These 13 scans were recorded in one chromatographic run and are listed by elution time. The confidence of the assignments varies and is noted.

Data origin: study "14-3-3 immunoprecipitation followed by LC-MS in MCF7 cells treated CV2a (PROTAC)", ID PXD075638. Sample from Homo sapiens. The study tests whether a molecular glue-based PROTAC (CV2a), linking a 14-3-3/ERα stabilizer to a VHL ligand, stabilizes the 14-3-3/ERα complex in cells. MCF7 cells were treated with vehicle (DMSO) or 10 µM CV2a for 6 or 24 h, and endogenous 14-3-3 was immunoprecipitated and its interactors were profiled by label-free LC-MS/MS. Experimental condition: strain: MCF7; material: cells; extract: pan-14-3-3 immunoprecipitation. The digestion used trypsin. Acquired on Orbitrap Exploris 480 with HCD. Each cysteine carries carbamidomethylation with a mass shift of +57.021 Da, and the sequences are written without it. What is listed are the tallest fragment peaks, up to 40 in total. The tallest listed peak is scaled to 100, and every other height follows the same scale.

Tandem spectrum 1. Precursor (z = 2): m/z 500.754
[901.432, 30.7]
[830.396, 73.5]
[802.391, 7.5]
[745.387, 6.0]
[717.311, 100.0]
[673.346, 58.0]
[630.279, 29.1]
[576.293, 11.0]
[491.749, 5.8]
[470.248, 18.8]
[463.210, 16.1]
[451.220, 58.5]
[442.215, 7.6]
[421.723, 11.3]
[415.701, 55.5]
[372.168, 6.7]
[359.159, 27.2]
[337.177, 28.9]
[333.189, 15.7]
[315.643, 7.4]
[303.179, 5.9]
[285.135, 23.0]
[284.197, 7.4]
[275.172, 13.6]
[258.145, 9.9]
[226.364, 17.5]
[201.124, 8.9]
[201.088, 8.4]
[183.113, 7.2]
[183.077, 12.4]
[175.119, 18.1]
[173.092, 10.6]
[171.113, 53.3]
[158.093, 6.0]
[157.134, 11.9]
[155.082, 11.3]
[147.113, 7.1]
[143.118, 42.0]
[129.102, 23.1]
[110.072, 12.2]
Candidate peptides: {"VALSCHGTR": 0.99}
Theoretical neutral mass: 999.4920 Da | Cleavages seen: 7 of 8 | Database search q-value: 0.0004
Peak identities:
110.072 immonium H
143.118 a2
158.093 y1-NH3
171.113 b2
175.119 y1
183.113 internal-LS-H2O
201.124 internal-LS
284.197 b3
315.643 y5 2+
333.189 y3
359.159 y6 2+
415.701 y7 2+
442.215 y8-H2O 2+
451.220 y8 2+
470.248 y4
491.749 parent-H2O 2+
630.279 y5
717.311 y6
830.396 y7
901.432 y8

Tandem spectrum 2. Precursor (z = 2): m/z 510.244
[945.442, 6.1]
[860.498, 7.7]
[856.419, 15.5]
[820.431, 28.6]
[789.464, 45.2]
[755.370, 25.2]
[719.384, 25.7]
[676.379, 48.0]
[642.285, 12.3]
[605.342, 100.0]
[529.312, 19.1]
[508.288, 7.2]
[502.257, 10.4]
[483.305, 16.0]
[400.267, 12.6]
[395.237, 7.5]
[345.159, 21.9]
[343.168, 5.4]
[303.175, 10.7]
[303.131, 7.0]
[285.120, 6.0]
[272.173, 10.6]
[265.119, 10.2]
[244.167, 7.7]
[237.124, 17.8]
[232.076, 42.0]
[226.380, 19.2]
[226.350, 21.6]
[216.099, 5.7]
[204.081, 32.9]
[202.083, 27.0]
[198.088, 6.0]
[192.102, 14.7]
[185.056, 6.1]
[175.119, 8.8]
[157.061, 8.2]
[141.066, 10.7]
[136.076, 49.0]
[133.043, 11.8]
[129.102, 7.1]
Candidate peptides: {"YTLNEHDK": 0.65}
Peak identities:
129.102 y1-H2O
136.076 immonium Y
237.124 a2
265.119 b2
642.285 y5
755.370 y6
856.419 y7

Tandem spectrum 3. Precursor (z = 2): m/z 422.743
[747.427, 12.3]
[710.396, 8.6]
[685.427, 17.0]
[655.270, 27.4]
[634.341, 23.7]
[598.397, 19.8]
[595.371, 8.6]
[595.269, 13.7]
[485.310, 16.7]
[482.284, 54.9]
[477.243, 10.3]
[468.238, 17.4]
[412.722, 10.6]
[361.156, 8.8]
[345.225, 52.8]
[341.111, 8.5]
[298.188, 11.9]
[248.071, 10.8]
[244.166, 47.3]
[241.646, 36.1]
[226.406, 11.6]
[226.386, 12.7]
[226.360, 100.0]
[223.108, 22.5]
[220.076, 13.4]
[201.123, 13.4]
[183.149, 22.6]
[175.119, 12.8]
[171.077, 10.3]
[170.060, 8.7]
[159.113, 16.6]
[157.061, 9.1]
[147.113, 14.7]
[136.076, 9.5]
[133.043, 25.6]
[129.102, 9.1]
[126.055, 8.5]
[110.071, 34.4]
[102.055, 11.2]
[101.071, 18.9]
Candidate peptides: {"PLTALSDK": 0.65, "PLSADLTK": 0.10}
More than one peptide fits the precursor and some of the fragments.
Peak identities for the first candidate:
129.102 y1-H2O
147.113 y1
183.149 a2
634.341 y6
747.427 y7

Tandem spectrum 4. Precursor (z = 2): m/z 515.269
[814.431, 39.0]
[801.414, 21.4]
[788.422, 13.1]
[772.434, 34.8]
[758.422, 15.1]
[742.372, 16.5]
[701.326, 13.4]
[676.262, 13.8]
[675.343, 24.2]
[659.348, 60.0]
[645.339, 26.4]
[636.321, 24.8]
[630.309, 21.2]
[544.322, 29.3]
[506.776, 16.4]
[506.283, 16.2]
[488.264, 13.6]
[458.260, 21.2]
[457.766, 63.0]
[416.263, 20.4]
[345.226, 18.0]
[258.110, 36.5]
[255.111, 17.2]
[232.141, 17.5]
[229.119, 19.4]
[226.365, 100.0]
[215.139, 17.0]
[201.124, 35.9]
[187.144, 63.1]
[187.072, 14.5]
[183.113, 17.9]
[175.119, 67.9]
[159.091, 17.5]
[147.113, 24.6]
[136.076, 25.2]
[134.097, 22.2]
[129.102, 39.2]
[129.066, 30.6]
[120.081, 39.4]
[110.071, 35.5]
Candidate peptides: {"AGELDQALGR": 0.99}
Theoretical neutral mass: 1028.5251 Da | Cleavages seen: 8 of 9 | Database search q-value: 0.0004
Peak identities:
129.066 b2
175.119 y1
232.141 y2
258.110 b3
345.226 y3
416.263 y4
544.322 y5
659.348 y6
772.434 y7

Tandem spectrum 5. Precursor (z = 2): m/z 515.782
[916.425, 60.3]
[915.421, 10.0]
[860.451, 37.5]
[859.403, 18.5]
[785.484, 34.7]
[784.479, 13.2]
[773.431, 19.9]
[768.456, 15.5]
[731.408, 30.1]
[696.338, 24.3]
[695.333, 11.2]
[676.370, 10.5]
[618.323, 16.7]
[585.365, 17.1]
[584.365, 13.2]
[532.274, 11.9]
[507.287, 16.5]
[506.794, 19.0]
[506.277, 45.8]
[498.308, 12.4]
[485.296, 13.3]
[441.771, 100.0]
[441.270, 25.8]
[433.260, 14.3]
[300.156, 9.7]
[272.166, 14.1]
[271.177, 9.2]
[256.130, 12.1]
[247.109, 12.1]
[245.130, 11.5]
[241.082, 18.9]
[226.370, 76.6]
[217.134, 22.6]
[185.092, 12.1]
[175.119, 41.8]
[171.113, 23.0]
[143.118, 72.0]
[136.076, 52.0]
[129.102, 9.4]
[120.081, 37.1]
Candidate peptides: {"GLGGLTDELR": 0.55}
Peak identities:
143.118 a2
171.113 b2
175.119 y1
271.177 y2-NH3
532.274 y4
860.451 y8

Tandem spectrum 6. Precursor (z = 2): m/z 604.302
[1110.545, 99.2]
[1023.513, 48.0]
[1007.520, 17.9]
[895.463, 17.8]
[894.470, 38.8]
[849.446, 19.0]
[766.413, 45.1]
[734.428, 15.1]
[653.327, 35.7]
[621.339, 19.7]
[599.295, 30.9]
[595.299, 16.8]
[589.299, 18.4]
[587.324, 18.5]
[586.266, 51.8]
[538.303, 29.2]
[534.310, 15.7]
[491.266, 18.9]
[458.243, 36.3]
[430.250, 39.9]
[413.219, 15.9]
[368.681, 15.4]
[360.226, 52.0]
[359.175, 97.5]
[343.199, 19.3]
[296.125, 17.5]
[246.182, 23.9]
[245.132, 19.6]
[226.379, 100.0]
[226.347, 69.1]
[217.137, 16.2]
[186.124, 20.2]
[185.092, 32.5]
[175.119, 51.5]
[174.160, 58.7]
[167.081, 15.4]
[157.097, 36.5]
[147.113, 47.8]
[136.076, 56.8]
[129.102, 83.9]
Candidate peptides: {"PSEQLDYLSR": 0.99}
Theoretical neutral mass: 1206.5881 Da | Cleavages seen: 7 of 9 | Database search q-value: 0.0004
Peak identities:
136.076 immonium Y
157.097 a2
167.081 b2-H2O
175.119 y1
185.092 b2
296.125 b3-H2O
538.303 y4
595.299 parent-H2O 2+
653.327 y5
766.413 y6
894.470 y7
1023.513 y8
1110.545 y9

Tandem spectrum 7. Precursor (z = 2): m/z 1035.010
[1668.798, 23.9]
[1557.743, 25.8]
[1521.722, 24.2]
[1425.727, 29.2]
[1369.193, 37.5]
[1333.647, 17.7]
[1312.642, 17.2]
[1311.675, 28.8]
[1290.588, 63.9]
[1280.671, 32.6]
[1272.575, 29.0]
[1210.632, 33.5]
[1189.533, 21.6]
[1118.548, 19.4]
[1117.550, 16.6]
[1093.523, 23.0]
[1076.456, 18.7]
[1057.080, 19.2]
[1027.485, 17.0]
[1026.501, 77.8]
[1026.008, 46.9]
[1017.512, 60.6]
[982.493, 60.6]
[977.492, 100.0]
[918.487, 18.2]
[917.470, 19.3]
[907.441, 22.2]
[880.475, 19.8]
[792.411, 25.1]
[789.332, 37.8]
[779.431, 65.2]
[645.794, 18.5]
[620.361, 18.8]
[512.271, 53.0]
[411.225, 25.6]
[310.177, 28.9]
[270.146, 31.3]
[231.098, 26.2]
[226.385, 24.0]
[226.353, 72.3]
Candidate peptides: {"SSLIFSTSQ(deam)AEGAAGAAAATEK": 0.50}
Peak identities:
270.146 b3-H2O
917.470 y11
982.493 y21-H2O 2+
1026.008 parent-H2O 2+
1026.501 parent-NH3 2+
1117.550 y13
1118.548 y13 iso1
1333.647 y15
1521.722 y17
1668.798 y18

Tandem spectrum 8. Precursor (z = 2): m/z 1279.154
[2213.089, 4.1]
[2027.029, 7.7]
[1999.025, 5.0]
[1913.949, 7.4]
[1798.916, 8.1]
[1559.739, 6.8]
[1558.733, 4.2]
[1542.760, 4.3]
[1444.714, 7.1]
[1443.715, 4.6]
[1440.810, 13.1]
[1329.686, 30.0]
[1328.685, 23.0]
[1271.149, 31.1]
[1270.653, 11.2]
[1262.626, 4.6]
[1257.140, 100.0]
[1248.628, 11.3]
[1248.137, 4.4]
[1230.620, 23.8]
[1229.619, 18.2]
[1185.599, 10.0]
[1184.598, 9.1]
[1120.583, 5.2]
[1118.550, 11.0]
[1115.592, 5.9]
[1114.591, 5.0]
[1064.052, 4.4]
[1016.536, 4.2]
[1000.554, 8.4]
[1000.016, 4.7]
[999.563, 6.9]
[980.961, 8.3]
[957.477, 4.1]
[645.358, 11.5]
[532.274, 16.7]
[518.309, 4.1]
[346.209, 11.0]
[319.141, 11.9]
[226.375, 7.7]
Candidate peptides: {"KTSSQLVTMHDLKQ(deam)GLGPSGTSGAR": 0.25, "KTSSQLVTMHDLKQGLGPSGTSGAR selected as M+1": 0.20, "TLQNTPSLHSRHWGAPQQREGR selected as M+1": 0.05}
Peak identities for the first candidate:
532.274 b5
645.358 b6
1270.653 parent-NH3 2+
1271.149 parent-NH3 2+ iso1
1329.686 y14
1444.714 y15

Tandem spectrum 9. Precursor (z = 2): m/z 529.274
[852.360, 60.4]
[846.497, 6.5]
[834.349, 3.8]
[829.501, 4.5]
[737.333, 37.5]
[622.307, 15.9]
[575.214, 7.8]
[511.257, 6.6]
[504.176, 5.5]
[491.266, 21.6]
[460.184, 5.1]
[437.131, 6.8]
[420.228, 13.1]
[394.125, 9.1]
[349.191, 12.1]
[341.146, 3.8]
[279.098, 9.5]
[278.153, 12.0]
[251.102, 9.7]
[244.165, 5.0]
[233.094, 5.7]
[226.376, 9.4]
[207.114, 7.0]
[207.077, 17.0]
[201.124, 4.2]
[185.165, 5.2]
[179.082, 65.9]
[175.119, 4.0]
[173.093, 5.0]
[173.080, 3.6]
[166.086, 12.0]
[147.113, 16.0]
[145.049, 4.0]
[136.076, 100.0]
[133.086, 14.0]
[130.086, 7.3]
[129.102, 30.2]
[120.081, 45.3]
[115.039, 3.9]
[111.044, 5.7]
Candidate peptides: no peptide assigned

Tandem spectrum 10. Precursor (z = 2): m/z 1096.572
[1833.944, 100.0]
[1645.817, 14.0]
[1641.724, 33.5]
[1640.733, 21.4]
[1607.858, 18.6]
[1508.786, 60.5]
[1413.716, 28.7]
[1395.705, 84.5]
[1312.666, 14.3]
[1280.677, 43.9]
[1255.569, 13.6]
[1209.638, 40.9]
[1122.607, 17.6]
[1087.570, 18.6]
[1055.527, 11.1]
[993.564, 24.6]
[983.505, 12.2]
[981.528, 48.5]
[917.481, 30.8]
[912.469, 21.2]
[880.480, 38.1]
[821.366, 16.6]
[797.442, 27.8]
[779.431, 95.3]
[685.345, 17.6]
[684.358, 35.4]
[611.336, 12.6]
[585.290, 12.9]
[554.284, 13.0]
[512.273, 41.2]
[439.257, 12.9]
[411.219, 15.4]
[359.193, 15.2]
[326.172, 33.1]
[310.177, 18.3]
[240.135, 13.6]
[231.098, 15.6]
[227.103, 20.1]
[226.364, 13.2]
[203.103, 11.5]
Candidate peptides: {"TEKPEVIDASELTPAVTTYK": 0.99}
Theoretical neutral mass: 2191.1260 Da | Cleavages seen: 14 of 19 | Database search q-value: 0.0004
Peak identities:
203.103 a2
227.103 internal-PE
231.098 b2
310.177 y2
326.172 internal-PEV
359.193 b3
439.257 internal-PEVI
512.273 y4
554.284 internal-PEVID
585.290 b5
611.336 y5
684.358 b6
779.431 y7
797.442 b7
880.480 y8
912.469 b8
917.481 y17 2+
981.528 y18 2+
983.505 b9
993.564 y9
1087.570 parent-H2O 2+
1122.607 y10
1209.638 y11
1280.677 y12
1312.666 b12
1395.705 y13
1413.716 b13
1508.786 y14
1607.858 y15
1833.944 y17

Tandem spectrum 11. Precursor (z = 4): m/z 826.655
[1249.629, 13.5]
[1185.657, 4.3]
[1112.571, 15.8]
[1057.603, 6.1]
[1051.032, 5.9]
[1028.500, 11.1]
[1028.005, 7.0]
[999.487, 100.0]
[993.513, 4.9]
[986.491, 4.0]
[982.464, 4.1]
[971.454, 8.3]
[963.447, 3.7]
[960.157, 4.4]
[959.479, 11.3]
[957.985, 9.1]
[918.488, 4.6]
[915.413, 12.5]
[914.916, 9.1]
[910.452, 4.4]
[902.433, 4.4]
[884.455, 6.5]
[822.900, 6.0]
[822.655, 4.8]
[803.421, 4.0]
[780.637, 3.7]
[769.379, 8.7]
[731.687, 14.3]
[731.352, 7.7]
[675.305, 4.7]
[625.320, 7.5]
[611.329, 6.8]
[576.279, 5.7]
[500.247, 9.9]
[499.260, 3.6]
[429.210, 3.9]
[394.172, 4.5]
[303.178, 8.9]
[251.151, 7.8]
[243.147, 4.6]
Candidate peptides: {"ADNKFNKEQQN(deam)AFYEILHLPNLNEEQR": 0.75, "ADNKFN(deam)KEQQNAFYEILHLPNLNEEQR": 0.15}
Localization is not certain.
Peak identities for the first candidate:
243.147 internal-NK
251.151 internal-LH
303.178 y2
429.210 b4
500.247 y8 2+
576.279 b5
625.320 y10 2+
675.305 y5
731.352 b18 3+
731.687 b18 3+ iso1
884.455 y14 2+
902.433 y7
914.916 b15 2+
915.413 b15 2+ iso1
957.985 y15 2+
971.454 b16 2+
982.464 y8-NH3
993.513 y16 2+
999.487 y8
1028.005 b17 2+
1028.500 b17 2+ iso1
1051.032 y17 2+
1112.571 y9
1249.629 y10

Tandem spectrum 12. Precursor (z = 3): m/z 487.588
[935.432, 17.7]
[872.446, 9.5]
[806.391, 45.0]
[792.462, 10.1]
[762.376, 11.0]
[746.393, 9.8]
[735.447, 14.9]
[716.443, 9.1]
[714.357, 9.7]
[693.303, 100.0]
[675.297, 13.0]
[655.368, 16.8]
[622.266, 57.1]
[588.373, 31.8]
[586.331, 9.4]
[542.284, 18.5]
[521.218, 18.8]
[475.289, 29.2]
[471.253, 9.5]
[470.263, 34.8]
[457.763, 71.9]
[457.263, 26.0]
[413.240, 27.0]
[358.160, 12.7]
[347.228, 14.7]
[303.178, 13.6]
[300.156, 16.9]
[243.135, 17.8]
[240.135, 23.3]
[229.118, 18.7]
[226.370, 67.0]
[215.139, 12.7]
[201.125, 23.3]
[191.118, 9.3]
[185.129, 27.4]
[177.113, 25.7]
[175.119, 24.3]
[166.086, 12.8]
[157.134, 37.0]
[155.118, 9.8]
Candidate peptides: no peptide assigned

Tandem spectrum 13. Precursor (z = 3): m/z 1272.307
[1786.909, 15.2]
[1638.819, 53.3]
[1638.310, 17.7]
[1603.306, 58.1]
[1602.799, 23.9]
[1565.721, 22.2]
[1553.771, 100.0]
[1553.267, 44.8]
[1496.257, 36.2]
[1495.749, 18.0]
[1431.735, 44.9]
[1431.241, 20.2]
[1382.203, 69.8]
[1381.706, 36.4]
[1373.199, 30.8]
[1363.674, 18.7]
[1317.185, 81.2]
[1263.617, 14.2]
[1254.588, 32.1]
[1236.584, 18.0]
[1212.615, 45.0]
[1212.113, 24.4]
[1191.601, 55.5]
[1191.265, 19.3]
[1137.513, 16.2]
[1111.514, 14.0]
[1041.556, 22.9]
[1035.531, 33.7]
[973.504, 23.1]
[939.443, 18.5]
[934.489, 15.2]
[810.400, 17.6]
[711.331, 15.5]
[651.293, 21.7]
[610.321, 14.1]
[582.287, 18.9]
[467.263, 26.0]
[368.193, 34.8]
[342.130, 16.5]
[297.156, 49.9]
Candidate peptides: not identified